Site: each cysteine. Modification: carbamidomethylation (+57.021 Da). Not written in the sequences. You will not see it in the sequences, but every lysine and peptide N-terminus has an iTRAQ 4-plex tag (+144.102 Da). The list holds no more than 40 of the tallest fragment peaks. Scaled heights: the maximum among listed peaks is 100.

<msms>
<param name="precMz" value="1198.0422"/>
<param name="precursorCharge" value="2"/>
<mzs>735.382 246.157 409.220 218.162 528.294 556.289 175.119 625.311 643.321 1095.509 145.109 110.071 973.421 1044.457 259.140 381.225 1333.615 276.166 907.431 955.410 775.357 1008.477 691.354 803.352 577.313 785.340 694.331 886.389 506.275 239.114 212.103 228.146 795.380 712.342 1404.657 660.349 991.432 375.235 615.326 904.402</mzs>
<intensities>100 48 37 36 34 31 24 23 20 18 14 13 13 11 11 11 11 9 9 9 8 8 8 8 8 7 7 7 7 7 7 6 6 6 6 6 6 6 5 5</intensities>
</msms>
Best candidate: TYFSCTSAHTSTGDGTAMVTR, 99%
Modified residues: only the fixed ones
Chemical formula: C96[13C]3H155N28[15N]O36S2
Protein match: Succinate dehydrogenase [ubiquinone] flavoprotein subunit, mitochondrial (Sdha, Q8K2B3)
Species: Mus musculus
Observed mass: 2394.070 Da
Residues whose order the peaks leave open: H9-T10, G13-D14, G15-T16
Fragment ions: 175.119 y1 +R | 276.166 y2 +T | 375.235 y3 +V | 506.275 y4 +M | 577.313 y5 +A | 735.382 y7 +GT | 907.431 y9 +GD | 1008.477 y10 +T | 1095.509 y11 +S | 1333.615 y13 +HT | 1404.657 y14 +A | 246.157 b1 +T | 409.220 b2 +Y | 556.289 b3 +F | 643.321 b4 +S | 803.352 b5 +C | 904.402 b6 +T | 991.432 b7 +S | 259.140 y2-NH3 | 660.349 y6-H2O | 625.311 b4-H2O | 785.340 b5-H2O | 886.389 b6-H2O | 973.421 b7-H2O | 1044.457 b8-H2O | 218.162 a1 | 381.225 a2 | 528.294 a3 | 615.326 a4 | 775.357 a5 | 239.114 internal-HT | 110.071 H immonium | 145.109 intact tag

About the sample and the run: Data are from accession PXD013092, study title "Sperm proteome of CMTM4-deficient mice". This sample is of Mus musculus origin. Proteins were subjected to digestion with trypsin. Spectra from Q Exactive.